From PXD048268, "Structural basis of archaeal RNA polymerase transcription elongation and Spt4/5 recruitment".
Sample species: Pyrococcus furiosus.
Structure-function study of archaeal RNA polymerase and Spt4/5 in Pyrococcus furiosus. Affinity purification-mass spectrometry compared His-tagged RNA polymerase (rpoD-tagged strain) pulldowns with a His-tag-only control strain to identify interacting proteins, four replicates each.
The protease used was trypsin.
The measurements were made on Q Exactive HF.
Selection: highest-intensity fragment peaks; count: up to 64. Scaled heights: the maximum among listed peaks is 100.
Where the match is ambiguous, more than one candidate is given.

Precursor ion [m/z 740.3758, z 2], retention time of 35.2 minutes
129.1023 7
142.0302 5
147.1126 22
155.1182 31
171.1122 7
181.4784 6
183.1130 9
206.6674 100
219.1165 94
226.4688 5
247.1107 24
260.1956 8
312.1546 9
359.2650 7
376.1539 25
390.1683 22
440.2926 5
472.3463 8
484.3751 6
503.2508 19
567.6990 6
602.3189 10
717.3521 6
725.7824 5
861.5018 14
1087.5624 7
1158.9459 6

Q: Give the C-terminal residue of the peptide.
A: Lysine, i.e. K.

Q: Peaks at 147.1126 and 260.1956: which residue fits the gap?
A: The separation is 113.0830, consistent with leucine or isoleucine (L/I) at residue mass 113.0841.

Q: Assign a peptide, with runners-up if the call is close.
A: M[+15.9949]VEQDPYEIVIK
Reliability: almost certain

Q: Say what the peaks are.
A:
ion	m/z
y1-H2O	129.1023
y1	147.1126
b2-CH4SO	183.1130
a2	219.1165
b2	247.1107
y2	260.1956
b3-CH4SO	312.1546
y3	359.2650
b3	376.1539
int. PYE	390.1683
y4	472.3463
int. PYEI	503.2508
int. PYEIV	602.3189
y7	861.5018
y9-NH3	1087.5624